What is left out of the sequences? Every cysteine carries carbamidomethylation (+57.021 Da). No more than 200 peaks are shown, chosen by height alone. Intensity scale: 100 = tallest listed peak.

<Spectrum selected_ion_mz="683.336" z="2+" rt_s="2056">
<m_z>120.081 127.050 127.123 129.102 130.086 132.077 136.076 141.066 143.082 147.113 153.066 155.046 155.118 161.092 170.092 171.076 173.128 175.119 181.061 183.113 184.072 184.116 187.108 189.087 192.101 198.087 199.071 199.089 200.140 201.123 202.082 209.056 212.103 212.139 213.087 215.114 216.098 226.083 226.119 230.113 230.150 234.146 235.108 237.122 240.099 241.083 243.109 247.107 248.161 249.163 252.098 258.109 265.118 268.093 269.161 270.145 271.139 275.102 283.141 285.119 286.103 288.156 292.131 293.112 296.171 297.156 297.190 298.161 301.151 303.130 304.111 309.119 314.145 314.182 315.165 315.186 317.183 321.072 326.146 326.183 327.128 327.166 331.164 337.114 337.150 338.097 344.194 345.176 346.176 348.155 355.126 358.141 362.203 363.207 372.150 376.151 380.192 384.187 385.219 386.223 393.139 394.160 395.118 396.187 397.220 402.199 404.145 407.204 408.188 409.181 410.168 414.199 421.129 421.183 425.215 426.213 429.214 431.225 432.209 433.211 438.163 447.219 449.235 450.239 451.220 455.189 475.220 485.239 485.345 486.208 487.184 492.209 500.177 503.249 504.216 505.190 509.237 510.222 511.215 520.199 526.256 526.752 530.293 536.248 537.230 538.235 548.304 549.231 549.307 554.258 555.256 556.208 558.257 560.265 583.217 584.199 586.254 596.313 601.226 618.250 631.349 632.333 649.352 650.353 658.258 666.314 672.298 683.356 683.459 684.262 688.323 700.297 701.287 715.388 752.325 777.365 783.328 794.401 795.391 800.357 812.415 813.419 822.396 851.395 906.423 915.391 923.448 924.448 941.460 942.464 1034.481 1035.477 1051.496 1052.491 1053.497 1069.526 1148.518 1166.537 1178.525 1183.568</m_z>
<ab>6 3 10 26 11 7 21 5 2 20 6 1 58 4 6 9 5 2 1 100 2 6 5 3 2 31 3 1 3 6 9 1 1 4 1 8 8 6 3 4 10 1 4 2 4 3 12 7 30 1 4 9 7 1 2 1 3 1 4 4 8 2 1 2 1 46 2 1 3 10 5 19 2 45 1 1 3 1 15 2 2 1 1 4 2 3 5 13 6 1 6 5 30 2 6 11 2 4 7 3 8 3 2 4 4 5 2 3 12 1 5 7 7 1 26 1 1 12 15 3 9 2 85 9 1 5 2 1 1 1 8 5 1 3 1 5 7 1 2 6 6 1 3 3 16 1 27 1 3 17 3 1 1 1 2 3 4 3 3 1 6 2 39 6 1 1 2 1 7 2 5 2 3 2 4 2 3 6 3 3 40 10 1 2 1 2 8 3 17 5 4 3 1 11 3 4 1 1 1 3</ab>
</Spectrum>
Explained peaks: b2 at 183.113, y4 at 449.235, a2 at 155.118, b3 at 297.156, y7 at 812.415, y6 at 649.352, internal NT-H2O at 198.087, y3 at 362.203, y2 at 248.161, y5 at 548.304, y1-H2O at 129.102, b4 at 425.215, immonium Y at 136.076, y1 at 147.113, b5 at 554.258, y8 at 941.460, b5-NH3 at 537.230, y4-NH3 at 432.209, y3-NH3 at 345.176, y4-H2O at 431.225, internal NQ at 243.109, b4-NH3 at 408.188, y1-NH3 at 130.086, internal EYT-H2O at 376.151, y9-NH3 at 1052.491, y7 isotope at 813.419, internal SNT at 303.130, y2-H2O at 230.150, internal QE at 258.109, y4 isotope at 450.239, internal SN at 202.082, internal NQ-CO at 215.114, y8-H2O at 923.448, internal NT at 216.098, internal YT-H2O at 247.107, internal YT at 265.118, y3-NH3 isotope at 346.176, y6 isotope at 650.353, internal TV at 201.123, y7-H2O at 794.401, internal NQE at 372.150, b2 isotope at 184.116, y9-H2O 2+ at 526.256, internal TV-CO at 173.128, internal TVSN at 402.199, y3-H2O at 344.194, internal VS at 187.108, y8 isotope at 942.464, y9 at 1069.526, internal SNT-H2O at 285.119, internal QE-H2O at 240.099, a4 at 397.220, internal VSN-H2O at 283.141, internal QE-CO at 230.113, y7-NH3 at 795.391, y8-H2O isotope at 924.448, b7-H2O at 800.357, internal EYT at 394.160, internal VSN at 301.151, y5 isotope at 549.307, y4-NH3 isotope at 433.211, b4-H2O at 407.204, y9-NH3 isotope at 1053.497, y5-H2O at 530.293, b5-H2O at 536.248, y10 at 1183.568, internal TVS at 288.156, internal YT-CO at 237.122, a3 at 269.161, internal EY at 293.112, internal SN-H2O at 184.072, b6-NH3 at 700.297, y3 isotope at 363.207, b3 isotope at 298.161, b5-NH3 isotope at 538.235, y10-NH3 at 1166.537, internal EY-H2O at 275.102, internal NT-H2O isotope at 199.089, y2 isotope at 249.163, internal YTVS at 451.220, internal TVS-H2O at 270.145
Proposed sequence: [Delta:H(2)C(2)]-VGNQEYTVSNTK [0.90]
Theoretical neutral mass: 1364.6572 Da
Explained intensity: 69%
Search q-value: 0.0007
Protein's organism: Treponema denticola
Residues the ladder does not order: V1-G2

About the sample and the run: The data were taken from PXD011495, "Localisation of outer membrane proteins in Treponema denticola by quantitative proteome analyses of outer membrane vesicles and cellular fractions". Species of origin: Treponema denticola ATCC 35405. Experimental condition: strain: ATCC 35405. The digest was prepared with trypsin. MS used: Q Exactive.